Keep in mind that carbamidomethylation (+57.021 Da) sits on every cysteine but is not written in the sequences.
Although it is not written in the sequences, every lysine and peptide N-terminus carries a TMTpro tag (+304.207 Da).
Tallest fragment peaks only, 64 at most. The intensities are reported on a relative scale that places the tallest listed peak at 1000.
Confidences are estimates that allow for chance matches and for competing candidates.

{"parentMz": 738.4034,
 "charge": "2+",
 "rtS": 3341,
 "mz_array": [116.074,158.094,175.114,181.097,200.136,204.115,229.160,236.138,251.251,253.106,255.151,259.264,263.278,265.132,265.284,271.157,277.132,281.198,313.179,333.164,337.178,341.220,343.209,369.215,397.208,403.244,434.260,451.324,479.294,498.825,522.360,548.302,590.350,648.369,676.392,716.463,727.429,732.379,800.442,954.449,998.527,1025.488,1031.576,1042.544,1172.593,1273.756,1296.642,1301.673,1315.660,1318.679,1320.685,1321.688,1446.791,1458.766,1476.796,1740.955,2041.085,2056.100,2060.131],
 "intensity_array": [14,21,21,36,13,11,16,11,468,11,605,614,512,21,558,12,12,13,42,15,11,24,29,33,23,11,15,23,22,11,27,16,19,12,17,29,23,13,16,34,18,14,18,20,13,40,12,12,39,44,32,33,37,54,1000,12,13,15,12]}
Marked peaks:
| m/z | ion |
|---|---|
| 451.324 | y1 |
| 522.360 | y2 |
| 800.442 | y4 |
| 1042.544 | y7 |
| 434.260 | b1 |
| 548.302 | b2 |
| 954.449 | b6 |
| 1025.488 | b7 |
Candidate sequences:
  ENGAYDAK - 0.90
Modified residues: only the fixed ones | Bonds covered: 5 of 7 | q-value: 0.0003 | Precursor neutral mass: 1474.792 Da | Order taken from the database: G3-A4, Y5-D6

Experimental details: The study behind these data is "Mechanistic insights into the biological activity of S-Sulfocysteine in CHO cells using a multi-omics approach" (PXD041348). Sample source (organism): Cricetulus griseus. The study examines how S-sulfocysteine, a cysteine derivative used in feeds, is taken up and metabolized by antibody-producing CHO-K1 GS cells during a fed-batch process. Cells fed cysteine or S-sulfocysteine were sampled over culture days for metabolomics and TMT-based proteomics. These runs are high-pH fractions of one TMT-multiplexed day-10 proteome sample. Experimental condition: run type: fraction series; strain: CHO-K1 GS; material: cells; extract: tryptic peptides, high pH reversed-phase fraction; fraction: fraction 2. Proteins were cut into peptides with trypsin. The spectra were recorded on timsTOF Pro.